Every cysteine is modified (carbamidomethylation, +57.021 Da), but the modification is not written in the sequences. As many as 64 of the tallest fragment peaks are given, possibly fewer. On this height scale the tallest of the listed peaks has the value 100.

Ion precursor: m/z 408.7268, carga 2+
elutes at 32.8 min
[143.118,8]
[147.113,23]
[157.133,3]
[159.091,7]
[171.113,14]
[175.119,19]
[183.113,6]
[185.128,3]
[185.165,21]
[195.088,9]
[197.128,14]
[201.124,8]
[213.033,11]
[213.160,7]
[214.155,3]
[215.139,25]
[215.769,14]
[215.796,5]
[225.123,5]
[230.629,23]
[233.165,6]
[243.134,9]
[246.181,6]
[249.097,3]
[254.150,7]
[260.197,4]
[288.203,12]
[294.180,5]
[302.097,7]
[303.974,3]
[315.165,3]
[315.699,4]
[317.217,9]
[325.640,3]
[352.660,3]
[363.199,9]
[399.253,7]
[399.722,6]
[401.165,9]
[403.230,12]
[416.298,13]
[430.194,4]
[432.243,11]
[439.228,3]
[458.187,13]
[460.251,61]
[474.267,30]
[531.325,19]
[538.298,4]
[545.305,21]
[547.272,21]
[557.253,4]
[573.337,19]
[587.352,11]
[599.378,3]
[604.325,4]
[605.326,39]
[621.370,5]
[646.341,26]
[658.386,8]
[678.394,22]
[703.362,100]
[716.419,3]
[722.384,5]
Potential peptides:
- LGVDDAVK, 0.99
Monoisotopic mass: 815.4389 Da
Share of listed intensity explained: 30%
Bond coverage: 7 of 7
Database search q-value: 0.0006
Source protein: Secretagogin (SCGN, A5PJN0)
Residues: 48-55
Order not shown by the fragments: none
Fragment ions: [(147.113, "y1"), (246.181, "y2"), (317.217, "y3"), (432.243, "y4"), (547.272, "y5"), (646.341, "y6"), (703.362, "y7"), (171.113, "b2"), (143.118, "a2"), (399.722, "precursor-H2O 2+"), (302.097, "int DDA"), (401.165, "int VDDA")]

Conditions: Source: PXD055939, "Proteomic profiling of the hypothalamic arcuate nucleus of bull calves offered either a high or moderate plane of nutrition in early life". In terms of species, the sample is from Bos taurus. Experimental condition: material: hypothalamic arcuate nucleus. Digested with trypsin. Instrument: Q Exactive HF, HCD.